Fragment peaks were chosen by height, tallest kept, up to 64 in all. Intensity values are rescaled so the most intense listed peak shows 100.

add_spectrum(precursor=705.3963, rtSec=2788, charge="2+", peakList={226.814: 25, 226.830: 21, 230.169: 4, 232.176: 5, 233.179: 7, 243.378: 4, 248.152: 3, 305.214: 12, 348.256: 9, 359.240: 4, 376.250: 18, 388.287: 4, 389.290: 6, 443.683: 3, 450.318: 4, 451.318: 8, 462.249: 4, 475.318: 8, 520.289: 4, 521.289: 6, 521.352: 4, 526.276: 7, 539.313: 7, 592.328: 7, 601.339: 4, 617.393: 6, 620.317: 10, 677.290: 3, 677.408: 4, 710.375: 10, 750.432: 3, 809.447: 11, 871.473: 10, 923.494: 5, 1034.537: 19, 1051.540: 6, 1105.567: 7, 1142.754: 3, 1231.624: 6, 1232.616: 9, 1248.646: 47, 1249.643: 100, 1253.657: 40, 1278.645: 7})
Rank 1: (tmtpro)-AYGGGVNQALR 99%
Elemental formula: C55[13C]7H101N17[15N]2O18; Calculated mass: 1408.7748 Da; Explained intensity: 24%; Bonds covered: 6 of 10; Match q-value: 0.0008; Order taken from the database: A9-R11
Peak labels: y10 (1034.537) | b1 (376.250) | cleaved tag (305.214) | b6 (809.447) | y9 (871.473) | b5 (710.375) | a1 (348.256) | b2 (539.313) | b9-NH3 (1105.567) | b8 (1051.540) | b7 (923.494) | y3 (359.240) | y5 (601.339)

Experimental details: enzyme=trypsin. The spectra were recorded on Orbitrap Fusion Lumos.